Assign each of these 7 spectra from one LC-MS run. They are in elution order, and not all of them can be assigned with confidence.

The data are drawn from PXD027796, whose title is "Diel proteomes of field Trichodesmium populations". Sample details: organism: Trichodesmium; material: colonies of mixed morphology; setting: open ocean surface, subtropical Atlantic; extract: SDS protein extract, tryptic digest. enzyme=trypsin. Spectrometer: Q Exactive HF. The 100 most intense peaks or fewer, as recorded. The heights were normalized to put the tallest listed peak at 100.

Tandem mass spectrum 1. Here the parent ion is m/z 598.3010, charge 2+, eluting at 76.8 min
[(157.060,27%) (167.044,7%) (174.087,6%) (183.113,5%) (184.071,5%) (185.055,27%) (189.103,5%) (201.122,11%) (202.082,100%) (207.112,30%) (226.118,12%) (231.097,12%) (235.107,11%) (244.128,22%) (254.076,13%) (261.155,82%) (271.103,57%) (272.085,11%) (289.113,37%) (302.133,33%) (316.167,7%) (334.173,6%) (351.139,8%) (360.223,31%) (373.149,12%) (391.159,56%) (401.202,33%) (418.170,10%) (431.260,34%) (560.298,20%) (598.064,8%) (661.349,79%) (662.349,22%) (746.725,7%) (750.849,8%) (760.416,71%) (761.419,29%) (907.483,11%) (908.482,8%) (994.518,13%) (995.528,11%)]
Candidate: SNSFVTEAVNK (0.99)
Intensity explained: 84% | Cleavages seen: 8 of 10 | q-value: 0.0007 | Precursor neutral mass: 1194.587 Da
Annotated peaks: a2 = 174.087; VT-H2O internal = 183.113; b2-H2O = 184.071; b2-NH3 = 185.055; VT internal = 201.122; b2 = 202.082; SF-CO internal = 207.112; TE internal = 231.097; SF internal = 235.107; y2-NH3 = 244.128; y2 = 261.155; b3-H2O = 271.103; b3-NH3 = 272.085; b3 = 289.113; TEA internal = 302.133; SFV-H2O internal = 316.167; SFV internal = 334.173; y3 = 360.223; VTEA internal = 401.202; b4-H2O = 418.170; y4 = 431.260; y5 = 560.298; y6 = 661.349; y6 M+1 = 662.349; y7 = 760.416; y7 M+1 = 761.419; y8 = 907.483; y8 M+1 = 908.482; y9 = 994.518; y9 M+1 = 995.528

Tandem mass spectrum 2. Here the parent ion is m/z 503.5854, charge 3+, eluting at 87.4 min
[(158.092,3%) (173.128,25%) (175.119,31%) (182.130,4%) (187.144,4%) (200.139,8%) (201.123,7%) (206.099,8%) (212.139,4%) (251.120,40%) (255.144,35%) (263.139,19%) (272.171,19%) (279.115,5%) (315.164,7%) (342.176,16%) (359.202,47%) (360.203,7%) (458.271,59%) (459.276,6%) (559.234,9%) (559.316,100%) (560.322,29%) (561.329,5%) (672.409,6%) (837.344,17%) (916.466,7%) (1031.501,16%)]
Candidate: MFAKDN[Deamidated]EITVSPR (0.98)
Intensity explained: 91% | Cleavages seen: 9 of 12 | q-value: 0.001 | Precursor neutral mass: 1507.734 Da
Annotated peaks: y1-NH3 = 158.092; TV-CO internal = 173.128; y1 = 175.119; AK internal = 200.139; TV internal = 201.123; a2 = 251.120; y2-NH3 = 255.144; y2 = 272.171; b2 = 279.115; AKD internal = 315.164; y3-NH3 = 342.176; y3 = 359.202; y3 M+1 = 360.203; y4 = 458.271; y4 M+1 = 459.276; y5 = 559.316; y5 M+1 = 560.322; y5 M+2 = 561.329; y6 = 672.409; b7 = 837.344; y8 = 916.466; y9 = 1031.501

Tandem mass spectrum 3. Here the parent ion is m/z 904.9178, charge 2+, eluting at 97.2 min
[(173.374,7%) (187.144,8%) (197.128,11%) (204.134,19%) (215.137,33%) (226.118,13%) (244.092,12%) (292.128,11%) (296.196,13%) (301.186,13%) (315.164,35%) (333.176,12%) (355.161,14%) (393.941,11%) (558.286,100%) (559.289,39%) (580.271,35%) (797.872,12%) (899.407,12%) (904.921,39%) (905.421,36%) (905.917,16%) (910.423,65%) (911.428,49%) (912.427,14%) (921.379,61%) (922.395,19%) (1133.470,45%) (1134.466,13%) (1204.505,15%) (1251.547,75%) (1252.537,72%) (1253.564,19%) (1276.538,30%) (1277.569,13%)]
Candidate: LTVGYAAPDPEDPQEGK with a sodium ion in place of a proton (+21.982 Da); the site is not settled (0.40); something else (0.60)
Precursor neutral mass: 1807.821 Da
Annotated peaks: a2 = 187.144; b2-H2O = 197.128; y2 = 204.134; b2 = 215.137; PQ internal = 226.118; GYA internal = 292.128; b3-H2O = 296.196; y3-H2O = 315.164; y3 = 333.176; PQE internal = 355.161; y5 = 558.286; y5 M+1 = 559.289; y8 = 899.407; parent 2+ = 904.921; parent 2+ M+1 = 905.421; parent 2+ M+2 = 905.917; b9 = 910.423; b9 M+1 = 911.428; b9 M+2 = 912.427; y10 = 1133.470; y10 M+1 = 1134.466; y11 = 1204.505; b12 = 1251.547

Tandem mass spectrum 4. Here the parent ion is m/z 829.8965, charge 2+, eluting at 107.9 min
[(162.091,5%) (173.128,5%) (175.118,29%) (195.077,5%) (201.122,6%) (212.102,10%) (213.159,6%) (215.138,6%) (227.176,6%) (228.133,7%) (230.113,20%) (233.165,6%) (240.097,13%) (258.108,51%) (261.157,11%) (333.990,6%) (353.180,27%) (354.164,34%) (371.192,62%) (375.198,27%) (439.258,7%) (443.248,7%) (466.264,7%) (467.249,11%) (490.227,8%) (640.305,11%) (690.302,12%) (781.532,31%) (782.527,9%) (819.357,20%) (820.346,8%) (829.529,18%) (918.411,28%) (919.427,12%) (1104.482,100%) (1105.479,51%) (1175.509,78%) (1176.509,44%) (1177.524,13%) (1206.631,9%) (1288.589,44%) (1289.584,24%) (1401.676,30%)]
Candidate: QELLAGEVEAEDAER (0.99)
Intensity explained: 78% | Cleavages seen: 10 of 14 | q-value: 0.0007 | Precursor neutral mass: 1657.778 Da
Annotated peaks: y1 = 175.118; LL internal = 227.176; a2 = 230.113; b2-H2O = 240.097; b2 = 258.108; b3-H2O = 353.180; b3-NH3 = 354.164; b3 = 371.192; y3 = 375.198; b4-H2O = 466.264; b4-NH3 = 467.249; y4 = 490.227; y6 = 690.302; y7 = 819.357; y8 = 918.411; y10 = 1104.482; y10 M+1 = 1105.479; y11 = 1175.509; y11 M+1 = 1176.509; y12 = 1288.589; y12 M+1 = 1289.584; y13 = 1401.676

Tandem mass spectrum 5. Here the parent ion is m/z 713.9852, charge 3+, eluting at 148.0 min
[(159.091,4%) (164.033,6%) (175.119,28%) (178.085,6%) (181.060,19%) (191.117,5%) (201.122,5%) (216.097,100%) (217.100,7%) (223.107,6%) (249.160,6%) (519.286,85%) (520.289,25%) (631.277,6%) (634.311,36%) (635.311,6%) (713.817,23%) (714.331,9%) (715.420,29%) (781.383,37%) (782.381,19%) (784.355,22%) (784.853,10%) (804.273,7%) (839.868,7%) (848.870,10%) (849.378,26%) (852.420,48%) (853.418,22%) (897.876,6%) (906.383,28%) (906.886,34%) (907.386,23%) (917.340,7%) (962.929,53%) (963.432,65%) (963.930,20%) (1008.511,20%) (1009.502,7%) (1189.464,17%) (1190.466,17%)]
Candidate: SQIDESSFTDGVAFDGSSIR, carrying a sodium ion in place of a proton (+21.982 Da) at an undetermined site (0.90)
Precursor neutral mass: 2138.934 Da
Annotated peaks: y1 = 175.119; SI internal = 201.122; b2 = 216.097; b2 M+1 = 217.100; y5 = 519.286; y5 M+1 = 520.289; y6 = 634.311; y6 M+1 = 635.311; y7 = 781.383; y7 M+1 = 782.381; y15 2+ = 784.355; y15 2+ M+1 = 784.853; y16-H2O 2+ = 839.868; y16 2+ = 848.870; y8 = 852.420; y8 M+1 = 853.418; y17-NH3 2+ = 897.876; y17 2+ = 906.383; y17 2+ M+1 = 906.886; y17 2+ M+2 = 907.386; y18 2+ = 962.929; y18 2+ M+1 = 963.432; y18 2+ M+2 = 963.930; y10 = 1008.511; b11 = 1189.464; b11 M+1 = 1190.466

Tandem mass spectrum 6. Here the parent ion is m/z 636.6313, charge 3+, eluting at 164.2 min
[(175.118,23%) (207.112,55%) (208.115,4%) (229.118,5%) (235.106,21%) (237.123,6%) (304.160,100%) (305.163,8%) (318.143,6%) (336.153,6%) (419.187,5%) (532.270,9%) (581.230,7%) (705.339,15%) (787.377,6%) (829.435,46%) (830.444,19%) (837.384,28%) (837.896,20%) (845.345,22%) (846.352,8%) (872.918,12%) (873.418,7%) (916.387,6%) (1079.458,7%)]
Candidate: YATYAMLAGDPSILDER with a sodium ion in place of a proton (+21.982 Da); the site is not settled (0.90)
Precursor neutral mass: 1906.872 Da
Annotated peaks: y1 = 175.118; a2 = 207.112; a2 M+1 = 208.115; LD internal = 229.118; b2 = 235.106; y2 = 304.160; y2 M+1 = 305.163; b3-H2O = 318.143; b3 = 336.153; y3 = 419.187; y4 = 532.270; y13 2+ = 705.339; y7 = 829.435; y7 M+1 = 830.444; y15 2+ = 837.384; y16 2+ = 872.918; y16 2+ M+1 = 873.418; b10 = 1079.458

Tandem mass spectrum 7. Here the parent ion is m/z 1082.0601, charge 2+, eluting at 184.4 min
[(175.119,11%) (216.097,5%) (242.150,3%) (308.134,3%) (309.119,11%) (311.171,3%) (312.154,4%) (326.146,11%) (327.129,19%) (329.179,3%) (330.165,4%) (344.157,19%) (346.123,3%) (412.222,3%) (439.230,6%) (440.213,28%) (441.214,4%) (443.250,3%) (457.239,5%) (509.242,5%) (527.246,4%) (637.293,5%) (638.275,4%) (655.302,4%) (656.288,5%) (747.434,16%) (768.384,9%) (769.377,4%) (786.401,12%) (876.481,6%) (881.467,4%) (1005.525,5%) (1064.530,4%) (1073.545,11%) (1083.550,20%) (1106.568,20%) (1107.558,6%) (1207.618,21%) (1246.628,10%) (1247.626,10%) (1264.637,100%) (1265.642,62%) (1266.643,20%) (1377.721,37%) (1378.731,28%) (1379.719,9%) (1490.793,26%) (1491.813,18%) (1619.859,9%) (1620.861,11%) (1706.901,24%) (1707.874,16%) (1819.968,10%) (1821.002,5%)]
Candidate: no reliable match
Precursor neutral mass: 2162.106 Da